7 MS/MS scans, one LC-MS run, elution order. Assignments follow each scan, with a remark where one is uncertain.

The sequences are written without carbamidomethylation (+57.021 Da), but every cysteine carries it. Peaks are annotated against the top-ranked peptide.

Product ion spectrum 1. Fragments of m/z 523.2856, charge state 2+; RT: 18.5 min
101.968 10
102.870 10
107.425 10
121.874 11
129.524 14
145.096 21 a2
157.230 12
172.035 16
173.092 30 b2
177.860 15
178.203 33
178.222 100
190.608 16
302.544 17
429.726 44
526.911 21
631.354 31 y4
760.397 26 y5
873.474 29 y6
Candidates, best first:
1. TALENQK[GG]K	0.70
2. TALENQKK[GG]	0.15
Positional isomers that this scan does not fully resolve.

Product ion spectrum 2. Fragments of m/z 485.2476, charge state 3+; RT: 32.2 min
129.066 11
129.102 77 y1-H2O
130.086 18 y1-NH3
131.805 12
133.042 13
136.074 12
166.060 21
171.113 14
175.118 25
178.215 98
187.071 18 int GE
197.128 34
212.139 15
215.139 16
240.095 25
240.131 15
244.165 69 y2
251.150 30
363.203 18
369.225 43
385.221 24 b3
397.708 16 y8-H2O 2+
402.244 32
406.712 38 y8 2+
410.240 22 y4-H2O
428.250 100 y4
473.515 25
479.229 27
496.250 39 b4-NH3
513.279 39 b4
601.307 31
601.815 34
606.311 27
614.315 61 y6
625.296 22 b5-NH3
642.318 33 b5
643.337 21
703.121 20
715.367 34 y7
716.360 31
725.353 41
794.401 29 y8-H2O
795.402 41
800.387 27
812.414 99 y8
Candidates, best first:
1. KQQQEPTGEPSPK	0.99
Order taken from the database: K1-Q3, G8-E9, P10-S11, P12-K13

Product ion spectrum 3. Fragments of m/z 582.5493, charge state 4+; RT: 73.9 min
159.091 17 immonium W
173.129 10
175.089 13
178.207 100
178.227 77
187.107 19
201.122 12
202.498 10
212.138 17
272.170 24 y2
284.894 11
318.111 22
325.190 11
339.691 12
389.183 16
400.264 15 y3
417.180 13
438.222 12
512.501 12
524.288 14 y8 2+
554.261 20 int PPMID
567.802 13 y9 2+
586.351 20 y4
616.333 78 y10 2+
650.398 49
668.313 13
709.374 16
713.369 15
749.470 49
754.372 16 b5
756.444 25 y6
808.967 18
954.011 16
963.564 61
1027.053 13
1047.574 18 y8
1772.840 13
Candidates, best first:
1. WK[GG]PPMIDNPSYQGIWKPR	0.90
Order taken from the database: W1-M5, I6-N8, Y11-Q12, G13-I14, P17-R18

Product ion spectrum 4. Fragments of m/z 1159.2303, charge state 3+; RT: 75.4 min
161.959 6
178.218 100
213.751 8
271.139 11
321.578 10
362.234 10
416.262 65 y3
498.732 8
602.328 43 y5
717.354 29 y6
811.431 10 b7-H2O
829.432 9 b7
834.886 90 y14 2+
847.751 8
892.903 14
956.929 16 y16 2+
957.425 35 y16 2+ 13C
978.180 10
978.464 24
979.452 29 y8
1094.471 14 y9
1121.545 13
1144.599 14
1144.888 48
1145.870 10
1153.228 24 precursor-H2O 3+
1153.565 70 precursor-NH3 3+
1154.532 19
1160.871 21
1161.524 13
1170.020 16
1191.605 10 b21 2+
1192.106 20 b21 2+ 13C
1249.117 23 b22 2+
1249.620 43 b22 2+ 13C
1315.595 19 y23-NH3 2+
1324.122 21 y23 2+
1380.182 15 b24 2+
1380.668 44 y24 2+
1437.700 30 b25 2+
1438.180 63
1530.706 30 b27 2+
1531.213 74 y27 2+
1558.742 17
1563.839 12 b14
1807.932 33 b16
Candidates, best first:
1. TK[GG]AEATIPLVPGRDEDFVGRDDFDDADQLR	0.90
Order taken from the database: T1-A3, E4-T6, P8-D14, E15-D16, F17-D21, F23-D24, A26-D27, Q28-R30

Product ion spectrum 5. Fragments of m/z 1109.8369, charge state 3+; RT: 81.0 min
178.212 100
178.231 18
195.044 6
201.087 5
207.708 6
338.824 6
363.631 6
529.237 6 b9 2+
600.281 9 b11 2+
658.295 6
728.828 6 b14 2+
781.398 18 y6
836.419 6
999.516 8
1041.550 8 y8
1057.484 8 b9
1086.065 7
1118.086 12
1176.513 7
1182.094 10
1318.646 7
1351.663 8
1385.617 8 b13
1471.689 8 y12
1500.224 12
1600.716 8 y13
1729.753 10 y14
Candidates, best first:
1. LREEEVDADAADAAAAEEEDGEFLGMK[GG]GFK	0.90
Order taken from the database: L1-D9, D12-A13, E19-E22, F23-L24, G25-K30

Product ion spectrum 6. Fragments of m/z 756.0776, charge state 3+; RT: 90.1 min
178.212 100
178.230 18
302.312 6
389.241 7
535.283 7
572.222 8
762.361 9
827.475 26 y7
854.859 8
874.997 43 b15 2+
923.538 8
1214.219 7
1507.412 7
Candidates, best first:
1. VWTMPPMAVALK[GG]PVLQQSR	0.60

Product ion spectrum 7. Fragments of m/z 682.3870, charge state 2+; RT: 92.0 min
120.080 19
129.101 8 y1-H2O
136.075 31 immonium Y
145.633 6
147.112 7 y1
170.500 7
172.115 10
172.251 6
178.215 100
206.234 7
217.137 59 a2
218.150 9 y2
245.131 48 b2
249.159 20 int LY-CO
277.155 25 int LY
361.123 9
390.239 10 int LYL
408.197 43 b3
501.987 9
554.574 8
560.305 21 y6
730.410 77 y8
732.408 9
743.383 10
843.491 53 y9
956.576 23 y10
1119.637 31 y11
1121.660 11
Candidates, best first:
1. MLYLIGLGLGDAK	0.99
Order taken from the database: M1-L2, G6-L7, G8-D11

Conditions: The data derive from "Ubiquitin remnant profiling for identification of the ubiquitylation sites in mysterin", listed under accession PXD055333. Sample organism: Homo sapiens. Sample conditions: strain: HEK293T; material: cells; genotype: mysterin RING finger and ATPase mutant (H4014N/K2426A/K2775A) overexpression; extract: K-ε-GG ubiquitin remnant peptide enrichment. Cleaved with trypsin. Fragmentation: HCD; instrument: Orbitrap Fusion Lumos.